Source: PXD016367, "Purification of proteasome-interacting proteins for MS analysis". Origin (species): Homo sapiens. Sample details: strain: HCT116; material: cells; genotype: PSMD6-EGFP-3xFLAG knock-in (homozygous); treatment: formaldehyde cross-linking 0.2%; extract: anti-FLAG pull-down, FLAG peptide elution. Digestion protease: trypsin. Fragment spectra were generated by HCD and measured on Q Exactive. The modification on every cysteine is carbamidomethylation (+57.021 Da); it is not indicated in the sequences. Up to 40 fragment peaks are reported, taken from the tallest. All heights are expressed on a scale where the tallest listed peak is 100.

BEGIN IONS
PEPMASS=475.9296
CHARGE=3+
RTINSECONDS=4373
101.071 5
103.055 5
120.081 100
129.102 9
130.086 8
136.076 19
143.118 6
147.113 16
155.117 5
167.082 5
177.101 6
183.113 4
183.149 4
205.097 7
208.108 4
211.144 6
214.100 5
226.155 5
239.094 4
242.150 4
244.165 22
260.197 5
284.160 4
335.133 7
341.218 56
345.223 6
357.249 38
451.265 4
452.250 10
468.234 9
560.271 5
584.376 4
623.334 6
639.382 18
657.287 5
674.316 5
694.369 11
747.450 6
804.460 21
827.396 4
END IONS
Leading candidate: [Delta:H(2)C(2)]-EKFENLGIQPPK
Match probability: 85%
Next best: none of these (15%)
Calculated monoisotopic mass: 1424.7664 Da
Error: +0.4 ppm
Intensity explained: 59%
Bonds covered: 7 of 11
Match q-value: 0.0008
Protein: 26S proteasome regulatory subunit 6A (PSMC3, P17980)
Location: 210-221
Protein's organism: Homo sapiens
Precursor neutral mass: 1424.767 Da
Labelled peaks: 101.071 imm. Q, 120.081 imm. F, 129.102 y1-H2O, 130.086 y1-NH3, 147.113 y1, 226.155 y2-H2O, 242.150 int(IQ), 244.165 y2, 284.160 b2, 341.218 y3, 451.265 y4-H2O, 452.250 y4-NH3, 560.271 b4, 639.382 y6, 657.287 b5-NH3, 674.316 b5, 827.396 b7-NH3